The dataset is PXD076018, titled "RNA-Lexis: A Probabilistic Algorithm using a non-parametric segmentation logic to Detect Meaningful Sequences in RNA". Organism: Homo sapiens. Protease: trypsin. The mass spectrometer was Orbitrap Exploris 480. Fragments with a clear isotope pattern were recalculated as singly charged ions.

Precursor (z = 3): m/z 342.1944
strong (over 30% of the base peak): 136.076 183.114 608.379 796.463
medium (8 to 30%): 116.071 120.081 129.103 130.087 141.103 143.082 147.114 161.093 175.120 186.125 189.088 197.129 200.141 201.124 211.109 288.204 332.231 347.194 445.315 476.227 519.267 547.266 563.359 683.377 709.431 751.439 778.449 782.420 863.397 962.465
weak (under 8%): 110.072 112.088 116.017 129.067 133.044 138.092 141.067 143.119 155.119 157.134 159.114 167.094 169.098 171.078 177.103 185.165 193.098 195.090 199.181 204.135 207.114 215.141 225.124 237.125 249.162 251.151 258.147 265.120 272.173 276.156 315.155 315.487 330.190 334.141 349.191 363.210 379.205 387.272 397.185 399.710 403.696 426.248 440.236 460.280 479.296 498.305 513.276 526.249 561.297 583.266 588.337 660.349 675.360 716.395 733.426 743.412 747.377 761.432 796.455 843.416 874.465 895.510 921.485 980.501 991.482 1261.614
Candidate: EVSTYIK(+57.02)K (fair, 75%); other (speculative, 25%)
Interpreted peaks:
mz,ion
129.103,y1-H2O
130.087,y1-NH3
136.076,Y immonium
147.114,y1
201.124,a2
211.109,b2-H2O
332.231,y2
445.315,y3
608.379,y4
709.431,y5
778.449,y6-H2O
796.455,y6